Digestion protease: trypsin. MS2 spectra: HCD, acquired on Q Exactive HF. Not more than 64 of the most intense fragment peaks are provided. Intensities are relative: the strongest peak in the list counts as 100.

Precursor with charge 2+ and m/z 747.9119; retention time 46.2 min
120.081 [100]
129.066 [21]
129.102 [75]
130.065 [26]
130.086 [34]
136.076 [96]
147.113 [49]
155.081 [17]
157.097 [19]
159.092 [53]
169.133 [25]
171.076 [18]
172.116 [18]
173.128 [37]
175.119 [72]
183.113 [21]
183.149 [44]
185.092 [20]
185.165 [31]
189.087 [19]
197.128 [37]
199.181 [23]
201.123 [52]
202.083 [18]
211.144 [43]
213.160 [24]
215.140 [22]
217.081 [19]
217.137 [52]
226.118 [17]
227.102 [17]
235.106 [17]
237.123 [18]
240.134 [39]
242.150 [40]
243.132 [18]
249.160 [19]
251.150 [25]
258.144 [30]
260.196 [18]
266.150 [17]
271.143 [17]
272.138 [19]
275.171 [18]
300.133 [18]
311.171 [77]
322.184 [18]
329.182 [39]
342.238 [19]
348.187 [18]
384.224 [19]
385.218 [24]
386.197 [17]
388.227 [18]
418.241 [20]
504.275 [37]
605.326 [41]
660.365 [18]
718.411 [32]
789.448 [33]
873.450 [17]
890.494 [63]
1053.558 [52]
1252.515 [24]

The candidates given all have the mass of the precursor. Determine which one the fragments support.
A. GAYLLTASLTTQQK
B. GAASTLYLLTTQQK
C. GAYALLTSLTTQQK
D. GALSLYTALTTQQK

Option D. b and y ions matched: 7 for A, 7 for B, 7 for C and 11 for D.

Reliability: confident
Fragment ions: 129.066 b2, 129.102 y1-H2O, 130.086 y1-NH3, 136.076 immonium Y, 147.113 y1, 242.150 b3, 258.144 y2-NH3, 275.171 y2, 311.171 b4-H2O, 329.182 b4, 385.218 y3-H2O, 386.197 y3-NH3, 504.275 y4, 605.326 b6, 718.411 y6, 789.448 y7, 890.494 b9, 1053.558 y9